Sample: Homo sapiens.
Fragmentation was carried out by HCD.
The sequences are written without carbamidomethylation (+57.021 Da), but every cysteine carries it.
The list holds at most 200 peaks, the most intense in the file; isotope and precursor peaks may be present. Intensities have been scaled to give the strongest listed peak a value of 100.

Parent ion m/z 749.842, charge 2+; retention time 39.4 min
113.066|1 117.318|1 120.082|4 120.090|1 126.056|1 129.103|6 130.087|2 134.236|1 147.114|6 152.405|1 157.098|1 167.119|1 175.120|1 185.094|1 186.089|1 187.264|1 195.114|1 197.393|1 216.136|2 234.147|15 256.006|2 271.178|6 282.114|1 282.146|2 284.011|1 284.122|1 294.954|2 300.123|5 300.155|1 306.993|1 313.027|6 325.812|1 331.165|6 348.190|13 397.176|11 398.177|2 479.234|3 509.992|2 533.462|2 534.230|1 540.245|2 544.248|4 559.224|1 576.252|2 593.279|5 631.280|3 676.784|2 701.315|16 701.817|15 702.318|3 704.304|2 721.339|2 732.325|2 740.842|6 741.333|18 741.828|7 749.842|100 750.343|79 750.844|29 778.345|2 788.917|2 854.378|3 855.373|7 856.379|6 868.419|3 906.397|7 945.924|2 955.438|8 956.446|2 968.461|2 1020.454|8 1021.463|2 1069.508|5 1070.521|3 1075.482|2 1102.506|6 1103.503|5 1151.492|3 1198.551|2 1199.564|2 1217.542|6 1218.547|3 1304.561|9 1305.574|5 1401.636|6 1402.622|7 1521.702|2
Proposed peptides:
1) PPSDFSFQNMNSK (prob. 0.99)
Elemental formula: C65H95N17O22S
Monoisotopic mass: 1497.6558 Da
Matched intensity: 83%
Bond coverage: 12 of 12
From protein: Serine/threonine-protein kinase 38-like (STK38L, Q9Y2H1)
Organism: Homo sapiens
Neutral mass: 1497.669 Da
Explained peaks:
m/z 120.082: immonium F
m/z 129.103: y_1-H2O
m/z 130.087: y_1-NH3
m/z 147.114: y_1
m/z 157.098: PS-CO internal
m/z 167.119: a_2
m/z 185.094: PS internal
m/z 195.114: b_2
m/z 216.136: y_2-H2O
m/z 234.147: y_2
m/z 282.146: b_3
m/z 300.123: PSD internal
m/z 331.165: y_3-NH3
m/z 348.190: y_3
m/z 397.176: b_4
m/z 398.177: b_4 iso1
m/z 479.234: y_4
m/z 544.248: b_5
m/z 576.252: y_5-NH3
m/z 593.279: y_5
m/z 631.280: b_6
m/z 701.315: y_12++
m/z 701.817: y_12++ iso1
m/z 702.318: y_12++ iso2
m/z 704.304: y_6-NH3
m/z 721.339: y_6
m/z 740.842: precursor-H2O++
m/z 741.333: precursor-NH3++
m/z 741.828: precursor-NH3++ iso1
m/z 749.842: precursor++
m/z 750.343: precursor++ iso1
m/z 750.844: precursor++ iso2
m/z 778.345: b_7
m/z 868.419: y_7
m/z 906.397: b_8
m/z 955.438: y_8
m/z 956.446: y_8 iso1
m/z 1020.454: b_9
m/z 1021.463: b_9 iso1
m/z 1102.506: y_9
m/z 1103.503: y_9 iso1
m/z 1151.492: b_10
m/z 1217.542: y_10
m/z 1218.547: y_10 iso1
m/z 1304.561: y_11
m/z 1305.574: y_11 iso1
m/z 1401.636: y_12